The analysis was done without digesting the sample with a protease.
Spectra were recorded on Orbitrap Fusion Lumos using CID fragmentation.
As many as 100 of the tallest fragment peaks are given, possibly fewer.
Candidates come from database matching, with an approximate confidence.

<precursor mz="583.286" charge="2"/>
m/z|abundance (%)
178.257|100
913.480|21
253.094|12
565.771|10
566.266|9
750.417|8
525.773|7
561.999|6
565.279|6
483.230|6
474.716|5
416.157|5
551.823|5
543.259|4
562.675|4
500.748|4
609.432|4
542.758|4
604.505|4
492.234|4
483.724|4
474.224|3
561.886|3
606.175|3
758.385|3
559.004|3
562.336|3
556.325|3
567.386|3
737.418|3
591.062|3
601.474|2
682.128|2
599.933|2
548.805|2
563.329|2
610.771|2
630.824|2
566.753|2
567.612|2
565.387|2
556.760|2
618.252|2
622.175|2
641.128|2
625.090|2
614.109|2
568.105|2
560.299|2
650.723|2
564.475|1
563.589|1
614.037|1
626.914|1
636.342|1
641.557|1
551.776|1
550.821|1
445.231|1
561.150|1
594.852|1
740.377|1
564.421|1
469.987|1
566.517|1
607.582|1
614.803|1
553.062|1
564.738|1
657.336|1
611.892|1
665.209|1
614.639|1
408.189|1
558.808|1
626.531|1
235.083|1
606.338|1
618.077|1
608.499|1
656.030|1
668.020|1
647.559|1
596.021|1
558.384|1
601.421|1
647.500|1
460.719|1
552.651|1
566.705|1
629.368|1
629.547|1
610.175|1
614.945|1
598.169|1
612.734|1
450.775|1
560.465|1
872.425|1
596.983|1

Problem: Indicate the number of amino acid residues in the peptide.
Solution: It contains 9 residues.

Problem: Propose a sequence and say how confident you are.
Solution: DHYKLTNQF
Estimated confidence: almost certain
Runners-up: none found

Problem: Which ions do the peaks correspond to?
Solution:
b2-H2O 235.083
b2 253.094
y3 408.189
b3 416.157
b8-NH3^2 492.234
b8^2 500.748
y8^2 525.773
b5 657.336
b6-H2O 740.377
y6 750.417
b6 758.385
b7 872.425
y7 913.480

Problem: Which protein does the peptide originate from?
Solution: Synaptotagmin-like protein 2 (SYTL2, Q9HCH5), residues 868 to 876.

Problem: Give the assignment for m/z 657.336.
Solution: The ion observed at m/z 657.336 is b5. It represents the first 5 residues (DHYKL), charge 1+.

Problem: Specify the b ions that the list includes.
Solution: b2, b3, b5, b6, b7 and b8.

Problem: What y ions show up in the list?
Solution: y3, y6, y7 and y8.